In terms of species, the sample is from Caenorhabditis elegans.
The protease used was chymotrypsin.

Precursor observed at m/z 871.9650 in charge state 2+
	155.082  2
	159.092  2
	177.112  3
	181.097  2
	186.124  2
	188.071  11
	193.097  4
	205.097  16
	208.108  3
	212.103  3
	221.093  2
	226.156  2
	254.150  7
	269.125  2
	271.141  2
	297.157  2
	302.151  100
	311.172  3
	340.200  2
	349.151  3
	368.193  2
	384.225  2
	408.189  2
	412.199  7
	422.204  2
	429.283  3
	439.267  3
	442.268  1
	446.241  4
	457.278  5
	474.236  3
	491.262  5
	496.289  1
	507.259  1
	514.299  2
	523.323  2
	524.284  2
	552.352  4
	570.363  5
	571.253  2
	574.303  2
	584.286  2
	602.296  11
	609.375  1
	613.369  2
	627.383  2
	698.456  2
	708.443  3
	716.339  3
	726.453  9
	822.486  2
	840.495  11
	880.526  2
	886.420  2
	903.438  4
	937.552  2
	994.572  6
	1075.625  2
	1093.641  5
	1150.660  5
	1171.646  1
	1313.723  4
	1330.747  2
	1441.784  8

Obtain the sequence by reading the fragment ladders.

Precursor m/z 871.9650, charge 2+, neutral mass 1741.915 Da.

Beginning at water plus a proton (19.018), read the y ions from the C-terminus:
y1 205.097: +186.079 = W
y2 302.151: +97.054 = P
y? 903.438: +601.287 = an open gap
Difference between MH+ and the last y ion: 839.48 = an open gap

b series, N-terminal residue first, counted from a proton (1.007):
b2 186.124: +185.117 = a gap, perhaps G + K
b? 457.278: +271.154 = an open gap
b? 570.363: +113.085 = L/I
b? 627.383: +57.020 = G
b? 726.453: +99.070 = V
b? 840.495: +114.042 = N
b? 937.552: +97.057 = P
b? 994.572: +57.020 = G
b? 1093.641: +99.069 = V
b? 1150.660: +57.019 = G
b? 1313.723: +163.063 = Y
b? 1441.784: +128.061 = Q
The last b ion falls 283.13 short of MH+ minus water, which corresponds to a gap, perhaps P + W

Result: {185.117}{271.154}LGVNPGVGYQPW, incomplete where a mass is shown. L stands for leucine or isoleucine, which have the same mass.

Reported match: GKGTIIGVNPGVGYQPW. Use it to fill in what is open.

GK weighs 185.116, for the gap of 185.117.
GTI weighs 271.153, for the gap of 271.154.
Peptide mass: 1741.915 Da (calculated).

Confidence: 99%
What each peak is: y2+ 302.151, y1+ 205.097, b9+ 840.495, internal PGVGYQ 602.296, b8+ 726.453, b15+ 1441.784, internal PGV 254.150, y3-H2O+ 412.199, b11+ 994.572, b6+ 570.363, b12+ 1093.641, b13+ 1150.660, b5+ 457.278, b14+ 1313.723, y8+ 903.438, b6-H2O+ 552.352, internal GY-CO 193.097, internal VNP 311.172, internal PGVGY 474.236, b5-H2O+ 439.267, internal NP 212.103, a5+ 429.283, b8-H2O+ 708.443, internal GYQ 349.151, b7+ 627.383, a8+ 698.456, internal GY 221.093, b10+ 937.552, internal GVN 271.141, internal GVNP 368.193, imm W 159.092, b2+ 186.124, internal NPG 269.125, internal PG 155.082, b12-H2O+ 1075.625, internal IGVN 384.225, b9-H2O+ 822.486, b7-H2O+ 609.375